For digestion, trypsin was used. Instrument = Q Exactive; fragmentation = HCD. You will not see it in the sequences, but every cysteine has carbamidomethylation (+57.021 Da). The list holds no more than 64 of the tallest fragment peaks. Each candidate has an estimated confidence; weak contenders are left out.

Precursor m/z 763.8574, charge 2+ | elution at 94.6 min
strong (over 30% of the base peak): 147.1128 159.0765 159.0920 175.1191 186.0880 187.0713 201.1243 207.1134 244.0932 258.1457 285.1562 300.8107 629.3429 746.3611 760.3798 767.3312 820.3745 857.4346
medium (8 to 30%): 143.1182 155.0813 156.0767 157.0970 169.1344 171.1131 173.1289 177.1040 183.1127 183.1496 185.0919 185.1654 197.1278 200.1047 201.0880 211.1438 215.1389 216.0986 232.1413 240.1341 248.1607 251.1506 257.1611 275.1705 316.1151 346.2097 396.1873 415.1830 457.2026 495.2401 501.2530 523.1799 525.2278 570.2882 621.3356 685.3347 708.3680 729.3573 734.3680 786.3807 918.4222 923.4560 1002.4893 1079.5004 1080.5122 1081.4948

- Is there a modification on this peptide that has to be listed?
  Yes. Reportable: cyclisation to pyroglutamate on the N-terminus.

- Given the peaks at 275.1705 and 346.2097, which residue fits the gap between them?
  The residue matching the gap of 71.0392 is alanine (A), residue mass 71.0371.

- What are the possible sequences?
  (-17.03)-QVGQENQMPWAQK - 99%

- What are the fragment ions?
  y1 147.1128; y2 275.1705; y3 346.2097; y5 629.3429; y6 760.3798; y8 1002.4893; b4 396.1873; b5 525.2278; b7 767.3312; y2-H2O 257.1611; y2-NH3 258.1457; a2 183.1127; a3 240.1341; int. VGQ 285.1562; int. MPW 415.1830; immonium W 159.0920

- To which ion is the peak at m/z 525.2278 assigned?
  m/z 525.2278: b5, the first 5 residues (QVGQE), charge 1+.

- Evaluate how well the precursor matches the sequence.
  Calculation gives m/z 763.8565, hence an error of +1.2 ppm.

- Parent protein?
  Maleylacetoacetate isomerase (Gstz1, P57113), residues 121 to 133.

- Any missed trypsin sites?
  Zero missed sites.